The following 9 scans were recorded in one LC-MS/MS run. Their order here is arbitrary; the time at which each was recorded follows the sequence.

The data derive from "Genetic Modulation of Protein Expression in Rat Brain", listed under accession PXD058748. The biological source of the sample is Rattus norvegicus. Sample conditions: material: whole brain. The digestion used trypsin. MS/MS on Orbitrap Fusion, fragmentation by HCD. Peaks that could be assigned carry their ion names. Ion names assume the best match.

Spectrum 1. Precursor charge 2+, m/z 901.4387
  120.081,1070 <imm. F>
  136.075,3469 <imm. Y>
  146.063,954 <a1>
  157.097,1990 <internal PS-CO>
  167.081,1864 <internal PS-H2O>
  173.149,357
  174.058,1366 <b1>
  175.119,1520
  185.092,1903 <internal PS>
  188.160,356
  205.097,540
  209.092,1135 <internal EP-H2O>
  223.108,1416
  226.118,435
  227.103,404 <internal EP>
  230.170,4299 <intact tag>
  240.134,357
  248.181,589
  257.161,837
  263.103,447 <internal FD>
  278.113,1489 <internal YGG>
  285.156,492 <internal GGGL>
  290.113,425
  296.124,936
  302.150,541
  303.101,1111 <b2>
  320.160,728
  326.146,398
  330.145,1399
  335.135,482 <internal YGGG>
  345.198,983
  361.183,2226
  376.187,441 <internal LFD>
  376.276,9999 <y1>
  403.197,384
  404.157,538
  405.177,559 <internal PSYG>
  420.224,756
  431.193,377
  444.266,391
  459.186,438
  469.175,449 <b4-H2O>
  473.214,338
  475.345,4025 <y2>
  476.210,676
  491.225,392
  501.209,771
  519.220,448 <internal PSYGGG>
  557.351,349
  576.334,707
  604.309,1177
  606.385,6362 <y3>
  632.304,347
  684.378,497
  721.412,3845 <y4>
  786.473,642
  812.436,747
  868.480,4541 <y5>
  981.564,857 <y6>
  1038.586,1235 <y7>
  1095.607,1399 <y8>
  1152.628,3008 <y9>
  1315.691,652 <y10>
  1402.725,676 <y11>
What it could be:
* [Acetyl]-MEPSYGGGLFDMVK[TMT6plex] | 0.99
Retention time: 61.8 min

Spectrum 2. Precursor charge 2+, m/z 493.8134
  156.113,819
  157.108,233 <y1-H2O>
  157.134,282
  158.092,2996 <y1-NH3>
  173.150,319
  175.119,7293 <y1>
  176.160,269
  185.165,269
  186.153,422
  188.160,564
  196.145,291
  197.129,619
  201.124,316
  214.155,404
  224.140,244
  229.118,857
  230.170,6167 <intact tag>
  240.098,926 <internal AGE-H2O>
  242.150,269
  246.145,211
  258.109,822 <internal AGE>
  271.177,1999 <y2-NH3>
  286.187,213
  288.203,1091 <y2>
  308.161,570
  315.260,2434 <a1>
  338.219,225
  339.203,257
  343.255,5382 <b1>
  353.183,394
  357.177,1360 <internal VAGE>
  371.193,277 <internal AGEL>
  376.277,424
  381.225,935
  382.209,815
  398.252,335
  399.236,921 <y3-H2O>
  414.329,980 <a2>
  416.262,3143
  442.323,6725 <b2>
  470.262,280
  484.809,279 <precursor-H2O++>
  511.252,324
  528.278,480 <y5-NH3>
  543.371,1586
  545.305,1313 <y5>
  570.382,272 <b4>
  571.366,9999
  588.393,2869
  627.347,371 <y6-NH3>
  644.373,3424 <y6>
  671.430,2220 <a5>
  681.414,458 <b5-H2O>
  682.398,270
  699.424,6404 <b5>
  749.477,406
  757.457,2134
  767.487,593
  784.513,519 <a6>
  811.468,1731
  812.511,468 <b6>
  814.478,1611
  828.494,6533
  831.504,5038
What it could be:
* [TMT6plex]-LVAGELR | 0.90
Retention time: 24.9 min

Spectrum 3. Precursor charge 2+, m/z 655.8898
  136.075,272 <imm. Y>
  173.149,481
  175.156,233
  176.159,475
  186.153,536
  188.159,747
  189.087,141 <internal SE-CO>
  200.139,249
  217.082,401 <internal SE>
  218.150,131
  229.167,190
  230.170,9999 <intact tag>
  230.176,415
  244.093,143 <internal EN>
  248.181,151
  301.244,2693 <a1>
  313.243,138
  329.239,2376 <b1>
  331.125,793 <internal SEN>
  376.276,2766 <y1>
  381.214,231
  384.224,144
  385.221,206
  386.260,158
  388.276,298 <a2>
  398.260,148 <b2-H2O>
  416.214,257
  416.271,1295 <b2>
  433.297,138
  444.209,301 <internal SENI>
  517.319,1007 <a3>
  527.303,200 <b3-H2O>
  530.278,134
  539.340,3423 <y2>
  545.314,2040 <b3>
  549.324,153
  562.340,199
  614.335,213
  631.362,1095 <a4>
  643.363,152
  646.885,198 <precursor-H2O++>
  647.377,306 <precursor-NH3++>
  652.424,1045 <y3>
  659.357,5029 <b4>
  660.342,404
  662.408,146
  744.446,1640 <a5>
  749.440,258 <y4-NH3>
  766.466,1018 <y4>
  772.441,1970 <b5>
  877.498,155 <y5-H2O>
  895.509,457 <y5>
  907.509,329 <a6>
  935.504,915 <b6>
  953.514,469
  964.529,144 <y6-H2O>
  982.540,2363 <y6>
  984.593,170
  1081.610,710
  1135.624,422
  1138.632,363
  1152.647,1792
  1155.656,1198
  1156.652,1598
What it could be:
* [TMT6plex]-VSENIYK[TMT6plex] | 0.99
Retention time: 25.7 min

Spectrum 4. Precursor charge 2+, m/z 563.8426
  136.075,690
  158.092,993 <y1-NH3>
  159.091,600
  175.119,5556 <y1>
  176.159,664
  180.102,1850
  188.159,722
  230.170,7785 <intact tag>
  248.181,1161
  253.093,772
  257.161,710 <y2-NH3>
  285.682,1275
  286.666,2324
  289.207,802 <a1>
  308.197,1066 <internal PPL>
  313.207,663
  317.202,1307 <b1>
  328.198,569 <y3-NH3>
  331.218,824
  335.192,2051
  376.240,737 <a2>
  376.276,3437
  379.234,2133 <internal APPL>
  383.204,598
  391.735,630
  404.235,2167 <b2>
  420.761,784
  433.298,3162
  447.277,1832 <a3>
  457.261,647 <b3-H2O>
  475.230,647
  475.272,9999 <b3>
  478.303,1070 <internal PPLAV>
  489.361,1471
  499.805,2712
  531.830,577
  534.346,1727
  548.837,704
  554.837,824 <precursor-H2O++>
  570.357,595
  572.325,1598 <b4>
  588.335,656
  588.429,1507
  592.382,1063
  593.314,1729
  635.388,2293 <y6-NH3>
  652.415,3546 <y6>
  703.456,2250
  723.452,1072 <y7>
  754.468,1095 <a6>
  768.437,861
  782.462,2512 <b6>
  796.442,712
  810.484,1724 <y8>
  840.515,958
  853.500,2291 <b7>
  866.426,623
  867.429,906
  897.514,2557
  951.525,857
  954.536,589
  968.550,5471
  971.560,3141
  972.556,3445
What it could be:
* [TMT6plex]-SSAPPLAVR | 0.99
Retention time: 19.1 min

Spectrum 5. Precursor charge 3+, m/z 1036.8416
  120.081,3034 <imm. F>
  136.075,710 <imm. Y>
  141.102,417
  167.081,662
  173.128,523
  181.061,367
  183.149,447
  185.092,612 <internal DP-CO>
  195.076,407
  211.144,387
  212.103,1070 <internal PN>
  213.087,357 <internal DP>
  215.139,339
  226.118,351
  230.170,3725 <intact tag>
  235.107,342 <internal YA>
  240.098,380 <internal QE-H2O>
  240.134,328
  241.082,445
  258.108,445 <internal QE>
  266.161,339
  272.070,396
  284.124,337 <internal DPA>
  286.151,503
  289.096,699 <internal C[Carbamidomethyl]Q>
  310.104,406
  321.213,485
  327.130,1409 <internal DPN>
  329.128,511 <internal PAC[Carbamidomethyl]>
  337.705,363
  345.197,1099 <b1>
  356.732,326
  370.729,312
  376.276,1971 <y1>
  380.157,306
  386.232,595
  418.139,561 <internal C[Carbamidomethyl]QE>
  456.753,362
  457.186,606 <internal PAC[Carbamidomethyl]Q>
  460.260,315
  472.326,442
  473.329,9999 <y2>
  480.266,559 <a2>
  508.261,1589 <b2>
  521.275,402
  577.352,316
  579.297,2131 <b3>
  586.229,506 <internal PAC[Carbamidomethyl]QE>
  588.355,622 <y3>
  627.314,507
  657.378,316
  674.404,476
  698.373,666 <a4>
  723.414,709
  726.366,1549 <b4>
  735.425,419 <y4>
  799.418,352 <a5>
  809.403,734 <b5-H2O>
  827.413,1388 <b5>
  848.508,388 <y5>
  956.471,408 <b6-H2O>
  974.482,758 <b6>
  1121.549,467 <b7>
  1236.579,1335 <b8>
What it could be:
* [TMT6plex]-DYAFTFFDPNDPAC[Carbamidomethyl]QEILFDPK[TMT6plex] | 0.99
Retention time: 63.4 min

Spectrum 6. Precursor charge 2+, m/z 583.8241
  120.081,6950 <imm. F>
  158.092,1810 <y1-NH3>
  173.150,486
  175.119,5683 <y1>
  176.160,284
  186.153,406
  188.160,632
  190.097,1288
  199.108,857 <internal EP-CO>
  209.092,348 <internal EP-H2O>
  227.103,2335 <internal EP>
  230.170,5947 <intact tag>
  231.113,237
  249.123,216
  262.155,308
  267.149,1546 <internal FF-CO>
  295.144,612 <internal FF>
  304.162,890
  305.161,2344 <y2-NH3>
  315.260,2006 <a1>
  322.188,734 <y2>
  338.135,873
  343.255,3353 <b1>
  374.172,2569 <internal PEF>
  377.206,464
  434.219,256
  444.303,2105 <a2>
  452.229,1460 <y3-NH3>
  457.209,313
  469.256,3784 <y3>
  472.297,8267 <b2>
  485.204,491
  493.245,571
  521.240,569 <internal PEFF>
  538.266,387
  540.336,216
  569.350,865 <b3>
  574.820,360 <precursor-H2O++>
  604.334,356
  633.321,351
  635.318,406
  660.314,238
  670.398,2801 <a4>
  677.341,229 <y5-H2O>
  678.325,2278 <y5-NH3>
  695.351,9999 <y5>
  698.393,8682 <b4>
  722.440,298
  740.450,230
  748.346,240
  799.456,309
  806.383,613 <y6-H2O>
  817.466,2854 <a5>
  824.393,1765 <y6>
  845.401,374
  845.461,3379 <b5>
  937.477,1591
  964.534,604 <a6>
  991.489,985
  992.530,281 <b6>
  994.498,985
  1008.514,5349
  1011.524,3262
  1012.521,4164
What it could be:
* [TMT6plex]-LEPEFFR | 0.99
Retention time: 40.6 min

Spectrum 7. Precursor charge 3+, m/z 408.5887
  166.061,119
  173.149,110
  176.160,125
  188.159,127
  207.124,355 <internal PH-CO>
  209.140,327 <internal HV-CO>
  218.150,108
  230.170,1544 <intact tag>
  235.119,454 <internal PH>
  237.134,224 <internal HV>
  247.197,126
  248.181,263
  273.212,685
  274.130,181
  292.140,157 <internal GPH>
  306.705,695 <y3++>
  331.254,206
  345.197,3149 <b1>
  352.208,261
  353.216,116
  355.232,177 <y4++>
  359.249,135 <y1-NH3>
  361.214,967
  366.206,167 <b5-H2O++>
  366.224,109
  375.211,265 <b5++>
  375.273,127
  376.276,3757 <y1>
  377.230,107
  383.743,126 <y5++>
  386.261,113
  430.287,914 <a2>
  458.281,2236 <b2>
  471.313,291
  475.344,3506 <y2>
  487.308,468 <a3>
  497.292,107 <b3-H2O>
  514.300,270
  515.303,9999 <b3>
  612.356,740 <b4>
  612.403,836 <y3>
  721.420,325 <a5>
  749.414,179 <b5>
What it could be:
* [TMT6plex]-DLGPHVK[TMT6plex] | 0.99
Retention time: 18.0 min

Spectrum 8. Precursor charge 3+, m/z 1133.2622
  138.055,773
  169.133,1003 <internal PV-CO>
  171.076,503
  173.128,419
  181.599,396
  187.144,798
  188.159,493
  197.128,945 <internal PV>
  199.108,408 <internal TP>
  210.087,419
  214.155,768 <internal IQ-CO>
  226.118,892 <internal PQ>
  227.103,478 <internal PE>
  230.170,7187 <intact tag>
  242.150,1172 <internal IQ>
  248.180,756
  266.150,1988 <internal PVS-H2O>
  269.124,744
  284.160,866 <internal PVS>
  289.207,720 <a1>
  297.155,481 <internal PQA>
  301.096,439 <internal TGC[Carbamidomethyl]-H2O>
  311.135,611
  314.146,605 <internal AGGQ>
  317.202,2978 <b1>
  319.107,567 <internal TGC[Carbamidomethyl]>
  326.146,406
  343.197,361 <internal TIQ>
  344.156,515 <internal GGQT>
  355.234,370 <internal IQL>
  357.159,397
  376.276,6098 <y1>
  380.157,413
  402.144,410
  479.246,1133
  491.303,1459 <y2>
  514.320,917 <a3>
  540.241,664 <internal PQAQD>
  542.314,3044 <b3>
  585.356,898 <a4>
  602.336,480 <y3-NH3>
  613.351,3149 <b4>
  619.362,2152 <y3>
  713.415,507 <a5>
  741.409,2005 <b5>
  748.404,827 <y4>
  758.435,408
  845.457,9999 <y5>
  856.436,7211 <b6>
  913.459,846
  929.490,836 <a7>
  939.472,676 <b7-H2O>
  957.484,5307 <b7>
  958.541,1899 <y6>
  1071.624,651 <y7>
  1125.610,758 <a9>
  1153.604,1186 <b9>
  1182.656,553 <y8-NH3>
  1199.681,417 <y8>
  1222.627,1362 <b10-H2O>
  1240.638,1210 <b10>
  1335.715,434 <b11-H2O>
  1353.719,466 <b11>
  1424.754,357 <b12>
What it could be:
* [TMT6plex]-SPQAQDTPVSIAGGQTGC[Carbamidomethyl]TIQLLPEQDK[TMT6plex] | 0.99
Retention time: 45.5 min

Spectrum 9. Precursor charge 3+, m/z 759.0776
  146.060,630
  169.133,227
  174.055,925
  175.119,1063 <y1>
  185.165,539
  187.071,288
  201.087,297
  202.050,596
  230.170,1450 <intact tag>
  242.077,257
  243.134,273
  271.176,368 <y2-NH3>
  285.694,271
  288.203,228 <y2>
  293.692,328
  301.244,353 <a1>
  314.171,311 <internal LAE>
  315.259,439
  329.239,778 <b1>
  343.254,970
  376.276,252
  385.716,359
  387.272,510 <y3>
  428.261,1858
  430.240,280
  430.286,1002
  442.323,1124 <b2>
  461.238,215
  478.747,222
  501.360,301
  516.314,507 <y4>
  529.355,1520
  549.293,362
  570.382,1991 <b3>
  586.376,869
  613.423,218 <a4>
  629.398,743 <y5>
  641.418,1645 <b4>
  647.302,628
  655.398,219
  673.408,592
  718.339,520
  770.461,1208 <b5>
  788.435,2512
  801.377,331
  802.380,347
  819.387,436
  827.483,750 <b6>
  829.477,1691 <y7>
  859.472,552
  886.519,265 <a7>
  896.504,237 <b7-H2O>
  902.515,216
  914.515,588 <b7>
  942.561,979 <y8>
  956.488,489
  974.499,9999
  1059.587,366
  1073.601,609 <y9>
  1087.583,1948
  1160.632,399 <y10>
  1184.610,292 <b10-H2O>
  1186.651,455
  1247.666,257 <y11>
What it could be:
* [TMT6plex]-VIQAEGSNSSMLAEIEVLR | 0.99
Retention time: 54.0 min